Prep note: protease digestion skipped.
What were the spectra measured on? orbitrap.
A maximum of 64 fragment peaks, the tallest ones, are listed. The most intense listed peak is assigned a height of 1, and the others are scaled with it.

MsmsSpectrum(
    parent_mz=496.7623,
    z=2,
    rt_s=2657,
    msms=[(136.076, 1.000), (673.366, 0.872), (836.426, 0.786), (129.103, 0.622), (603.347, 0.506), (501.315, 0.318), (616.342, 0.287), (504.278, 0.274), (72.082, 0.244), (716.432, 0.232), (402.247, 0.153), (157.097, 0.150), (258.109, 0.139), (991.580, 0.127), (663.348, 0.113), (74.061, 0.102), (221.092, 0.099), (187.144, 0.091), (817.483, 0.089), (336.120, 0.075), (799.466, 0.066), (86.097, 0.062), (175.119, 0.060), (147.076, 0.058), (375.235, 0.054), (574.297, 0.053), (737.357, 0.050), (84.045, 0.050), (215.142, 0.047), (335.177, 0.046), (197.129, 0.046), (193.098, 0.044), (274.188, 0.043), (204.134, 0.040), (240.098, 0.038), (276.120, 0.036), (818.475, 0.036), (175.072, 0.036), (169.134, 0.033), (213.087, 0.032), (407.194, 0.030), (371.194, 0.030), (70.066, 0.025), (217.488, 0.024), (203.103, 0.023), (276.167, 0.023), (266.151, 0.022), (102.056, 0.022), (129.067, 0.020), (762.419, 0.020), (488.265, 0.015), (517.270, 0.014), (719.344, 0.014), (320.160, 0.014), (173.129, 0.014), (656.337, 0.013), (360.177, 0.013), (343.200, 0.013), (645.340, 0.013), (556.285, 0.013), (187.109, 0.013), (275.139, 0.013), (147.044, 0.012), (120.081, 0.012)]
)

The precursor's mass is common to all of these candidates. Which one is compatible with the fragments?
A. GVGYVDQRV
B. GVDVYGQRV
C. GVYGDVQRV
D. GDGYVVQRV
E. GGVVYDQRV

C, sequence GVYGDVQRV. b and y ions that find a matching peak: 7 for A, 6 for B, 9 for C, 4 for D and 4 for E.

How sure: confident, 99%
Marked peaks:
  274.188 y_2
  402.247 y_3
  501.315 y_4
  616.342 y_5
  673.366 y_6
  836.426 y_7
  157.097 b_2
  320.160 b_3
  719.344 b_7
  656.337 y_6-NH3
  129.103 a_2
  193.098 internal-YG-CO
  221.092 internal-YG
  336.120 internal-YGD
  72.082 V immonium
  84.045 Q-NH3 immonium
  136.076 Y immonium